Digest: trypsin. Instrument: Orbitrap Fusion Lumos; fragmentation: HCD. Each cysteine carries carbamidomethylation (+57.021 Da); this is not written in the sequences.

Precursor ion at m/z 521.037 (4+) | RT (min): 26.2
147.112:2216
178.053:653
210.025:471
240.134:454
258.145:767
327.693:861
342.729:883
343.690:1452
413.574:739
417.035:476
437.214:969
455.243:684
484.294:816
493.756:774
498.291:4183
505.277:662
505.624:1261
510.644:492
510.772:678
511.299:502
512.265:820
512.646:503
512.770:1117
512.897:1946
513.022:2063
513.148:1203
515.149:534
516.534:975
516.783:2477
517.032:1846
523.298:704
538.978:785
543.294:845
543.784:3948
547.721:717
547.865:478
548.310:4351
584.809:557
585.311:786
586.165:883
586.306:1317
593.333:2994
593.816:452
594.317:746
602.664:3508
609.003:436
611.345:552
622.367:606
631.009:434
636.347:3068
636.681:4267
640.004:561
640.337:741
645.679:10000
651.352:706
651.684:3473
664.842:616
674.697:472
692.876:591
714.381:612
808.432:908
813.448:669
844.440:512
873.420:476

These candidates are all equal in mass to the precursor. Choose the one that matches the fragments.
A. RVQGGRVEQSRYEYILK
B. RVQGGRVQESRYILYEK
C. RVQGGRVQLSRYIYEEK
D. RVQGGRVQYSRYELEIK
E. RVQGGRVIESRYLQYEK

(E)

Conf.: very strong, 99%
Annotated peaks: 147.11 y1, 258.15 y2-H2O, 327.69 b6^2+, 413.57 b11^3+, 498.29 b9^2+, 505.62 b13^3+, 516.53 p-H2O^4+, 516.78 p-NH3^4+, 517.03 p-NH3^4+ iso1, 543.78 y8^2+, 548.31 b14^3+, 602.66 b15^3+, 611.35 b11-NH3^2+, 645.68 b16^3+, 664.84 y10^2+, 692.88 b12-NH3^2+, 714.38 y11^2+, 813.45 b14-NH3^2+